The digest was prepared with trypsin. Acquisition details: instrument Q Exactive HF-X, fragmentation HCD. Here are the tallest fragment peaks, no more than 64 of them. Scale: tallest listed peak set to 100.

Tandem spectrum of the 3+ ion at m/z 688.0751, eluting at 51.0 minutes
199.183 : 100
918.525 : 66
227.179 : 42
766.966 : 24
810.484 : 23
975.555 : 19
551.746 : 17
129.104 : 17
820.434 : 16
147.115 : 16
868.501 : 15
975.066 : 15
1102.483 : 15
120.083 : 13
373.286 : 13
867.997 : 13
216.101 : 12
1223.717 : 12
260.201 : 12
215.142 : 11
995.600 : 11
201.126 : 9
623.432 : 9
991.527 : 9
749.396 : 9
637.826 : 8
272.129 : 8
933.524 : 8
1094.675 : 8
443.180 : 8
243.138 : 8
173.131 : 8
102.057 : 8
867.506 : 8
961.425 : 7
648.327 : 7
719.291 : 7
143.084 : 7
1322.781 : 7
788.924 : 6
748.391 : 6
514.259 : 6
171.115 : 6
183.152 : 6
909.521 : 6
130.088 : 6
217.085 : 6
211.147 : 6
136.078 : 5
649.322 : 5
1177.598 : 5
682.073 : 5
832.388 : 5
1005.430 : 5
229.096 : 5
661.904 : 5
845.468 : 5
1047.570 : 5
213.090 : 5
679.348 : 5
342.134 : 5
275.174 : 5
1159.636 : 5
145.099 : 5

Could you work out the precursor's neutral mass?
Mass (neutral) 2061.203 Da, computed as (m/z − 1.00728) × 3.

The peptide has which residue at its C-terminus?
K (lysine).

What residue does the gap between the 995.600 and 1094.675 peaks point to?
The distance between the peaks is 99.075, which fits the residue mass of valine (V), 99.068.

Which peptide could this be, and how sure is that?
ILTDSPIVEVKEDHILLK (prob. 99%)

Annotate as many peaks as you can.
- imm. E, 102.057
- y1-H2O, 129.104
- y1-NH3, 130.088
- y1, 147.115
- int(PI-CO), 183.152
- a2, 199.183
- int(PI), 211.147
- int(LT), 215.142
- int(TD), 217.085
- b2, 227.179
- y2, 260.201
- y3, 373.286
- y5, 623.432
- p-H2O^3+, 682.073
- y13^2+, 766.966
- b14^2+, 788.924
- y14^2+, 810.484
- b15^2+, 845.468
- y7, 867.506
- y15^2+, 867.997
- y15^2+ isotope, 868.501
- y16-H2O^2+, 909.521
- y16^2+, 918.525
- y17^2+, 975.066
- y8, 995.600
- y9, 1094.675
- y10, 1223.717
- y11, 1322.781

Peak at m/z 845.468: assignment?
The ion at m/z 845.468 is b15^2+, corresponding to the first 15 residues (ILTDSPIVEVKEDHI), charge 2+.

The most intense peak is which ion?
m/z 199.183: a2, the first 2 residues (IL), charge 1+, minus CO.